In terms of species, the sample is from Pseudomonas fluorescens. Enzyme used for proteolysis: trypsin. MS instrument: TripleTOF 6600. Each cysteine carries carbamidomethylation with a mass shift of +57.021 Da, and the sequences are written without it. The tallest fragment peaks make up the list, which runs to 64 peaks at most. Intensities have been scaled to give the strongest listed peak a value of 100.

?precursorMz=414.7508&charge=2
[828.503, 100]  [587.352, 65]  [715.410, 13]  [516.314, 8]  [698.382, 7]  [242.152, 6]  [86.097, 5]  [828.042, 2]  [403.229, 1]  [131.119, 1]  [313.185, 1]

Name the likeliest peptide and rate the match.
LQALVER, fairly confident; or IQALVER, doubtful
The I/L forms fit the peaks equally well.

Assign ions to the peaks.
403.229 = y3, 516.314 = y4, 587.352 = y5, 715.410 = y6, 242.152 = b2, 313.185 = b3, 698.382 = y6-NH3, 86.097 = immonium L/I